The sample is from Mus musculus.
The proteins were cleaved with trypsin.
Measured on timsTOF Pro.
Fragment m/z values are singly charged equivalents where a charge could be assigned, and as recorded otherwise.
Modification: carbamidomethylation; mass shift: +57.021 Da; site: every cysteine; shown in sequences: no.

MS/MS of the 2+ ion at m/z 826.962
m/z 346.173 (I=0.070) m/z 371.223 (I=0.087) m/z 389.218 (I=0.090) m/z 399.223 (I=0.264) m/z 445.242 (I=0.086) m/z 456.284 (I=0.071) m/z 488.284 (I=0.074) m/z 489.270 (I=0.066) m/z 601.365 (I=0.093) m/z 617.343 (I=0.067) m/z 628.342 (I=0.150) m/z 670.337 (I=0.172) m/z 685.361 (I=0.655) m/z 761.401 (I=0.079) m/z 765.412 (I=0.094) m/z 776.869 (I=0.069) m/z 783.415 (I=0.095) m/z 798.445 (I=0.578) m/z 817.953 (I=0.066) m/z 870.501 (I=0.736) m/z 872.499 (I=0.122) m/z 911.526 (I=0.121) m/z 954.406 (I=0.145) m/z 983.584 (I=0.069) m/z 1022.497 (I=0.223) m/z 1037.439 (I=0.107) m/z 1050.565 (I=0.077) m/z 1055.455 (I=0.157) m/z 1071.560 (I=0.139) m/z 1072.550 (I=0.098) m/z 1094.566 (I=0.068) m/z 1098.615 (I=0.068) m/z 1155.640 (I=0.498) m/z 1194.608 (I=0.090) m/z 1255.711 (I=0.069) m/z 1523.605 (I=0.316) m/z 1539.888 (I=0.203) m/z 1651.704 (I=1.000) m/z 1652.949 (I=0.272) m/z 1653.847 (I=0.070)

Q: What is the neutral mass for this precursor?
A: The expression (m/z − 1.00728) × 2 evaluates to 1651.909 Da.

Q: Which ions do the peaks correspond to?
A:
* 389.218 = y3
* 488.284 = y4
* 601.365 = y5
* 870.501 = y8
* 983.584 = y9
* 1098.615 = y10
* 1155.640 = y11
* 399.223 = b4
* 670.337 = b7
* 783.415 = b8
* 765.412 = b8-H2O
* 817.953 = prec-H2O++

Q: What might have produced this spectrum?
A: VVAEVGDIPTALVQNK
Chance of being right: 0.99

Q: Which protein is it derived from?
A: Ras-related protein Rab-23 (Rab23, P35288), residues 107 to 122.

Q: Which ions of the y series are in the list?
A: y3, y4, y5, y8, y9, y10 and y11.

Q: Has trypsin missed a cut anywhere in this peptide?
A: No missed cleavages.

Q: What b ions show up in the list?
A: b4, b7 and b8.